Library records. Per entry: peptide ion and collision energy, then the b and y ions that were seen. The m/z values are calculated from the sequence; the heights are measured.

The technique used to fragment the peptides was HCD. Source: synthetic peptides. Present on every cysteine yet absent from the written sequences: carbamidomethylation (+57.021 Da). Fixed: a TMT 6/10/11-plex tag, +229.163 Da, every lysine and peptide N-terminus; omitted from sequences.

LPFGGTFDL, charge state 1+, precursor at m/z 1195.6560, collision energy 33
247.129	2	y2
343.254	100	b1
394.197	3	y3
440.307	10	b2
495.245	1	y4
587.375	20	b3
609.288	4	y6
644.397	12	b4
701.418	11	b5
756.356	4	y7
802.466	13	b6
853.409	57	y8
949.534	7	b7
1064.561	29	b8

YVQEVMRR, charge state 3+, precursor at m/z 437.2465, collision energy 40
166.114	2	y2 2+
175.119	99	y1
231.634	3	y3 2+
281.168	17	y4 2+
331.220	3	y2
393.234	100	b1
409.719	3	y6 2+
459.253	8	y7 2+
462.261	6	y3
492.302	55	b2
561.329	3	y4
620.361	24	b3
690.372	3	y5
749.403	15	b4
818.430	2	y6
848.472	2	b5
917.499	2	y7

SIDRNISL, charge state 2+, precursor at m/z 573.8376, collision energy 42
132.102	23	y1
219.134	41	y2
317.202	38	b1
332.218	1	y3
351.211	76	b4 2+
408.232	65	b5 2+
430.286	46	b2
464.774	15	b6 2+
508.290	24	b7 2+
545.313	100	b3
602.362	53	y5
701.414	4	b4
717.389	10	y6
815.457	3	b5
830.473	10	y7

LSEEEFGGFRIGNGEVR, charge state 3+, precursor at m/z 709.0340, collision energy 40
175.119	76	y1
274.187	100	y2
343.254	28	b1
403.230	2	y3
430.286	13	b2
450.754	2	y8 2+
460.251	6	y4
524.288	1	y9 2+
552.799	3	y10 2+
559.329	28	b3
574.294	6	y5
581.310	4	y11 2+
631.316	39	y6
654.844	21	y12 2+
688.371	38	b4
691.351	8	b10 2+
719.365	11	y13 2+
744.400	33	y7
776.404	2	b12 2+
783.887	8	y14 2+
817.414	55	b5
833.425	5	b13 2+
861.936	11	b14 2+
891.924	17	y16 2+
926.457	31	b15 2+
964.482	10	b6
975.992	14	b16 2+
1021.504	9	b7
1078.525	16	b8
1161.612	1	y11
1225.594	4	b9
1695.808	3	y15

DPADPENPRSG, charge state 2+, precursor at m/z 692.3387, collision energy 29
345.197	35	b1
416.225	5	y4
513.287	1	b3
520.244	1	y10 2+
530.268	7	y5
611.307	5	b9 2+
628.314	100	b4
654.823	2	b10 2+
756.363	98	y7
854.409	5	b6
968.452	4	b7
1039.480	16	y10

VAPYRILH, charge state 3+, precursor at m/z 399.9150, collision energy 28
156.077	100	y1
269.161	6	y2
329.239	15	b1
382.245	3	y3
399.735	5	y6 2+
408.750	46	b5 2+
435.253	5	y7 2+
465.292	37	b6 2+
521.834	60	b7 2+
538.346	4	y4
660.392	6	b4
701.409	5	y5
798.462	10	y6
869.499	5	y7
929.577	3	b6

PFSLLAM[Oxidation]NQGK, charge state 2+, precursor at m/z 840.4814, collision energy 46
327.223	4	b1
376.276	17	y1
433.297	28	y2
474.291	41	b2
560.323	7	y8 2+
561.323	100	b3
674.407	79	b4
675.399	28	y4
787.492	50	b5
858.529	28	b6

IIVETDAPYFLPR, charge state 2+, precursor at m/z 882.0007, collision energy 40
175.119	13	y1
272.172	27	y2
343.254	75	b1
385.256	7	y3
456.338	43	b2
532.324	6	y4
555.407	24	b3
684.449	18	b4
695.388	2	y5
785.497	5	b5
792.440	15	y6
863.477	100	y7
900.524	40	b6
971.561	34	b7
978.504	5	y8
1068.614	2	b8
1079.552	9	y9
1208.595	8	y10
1231.677	4	b9
1307.663	11	y11
1420.747	12	y12

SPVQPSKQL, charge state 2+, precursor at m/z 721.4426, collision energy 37
317.202	83	b1
401.255	3	y5 2+
414.255	3	b2
465.285	1	y6 2+
513.323	24	b3
563.345	6	y8 2+
591.866	17	b7 2+
617.418	9	y3
641.382	49	b4
655.895	18	b8 2+
704.450	7	y4
801.503	100	y5
825.467	3	b6
929.562	12	y6
1028.630	5	y7
1125.683	42	y8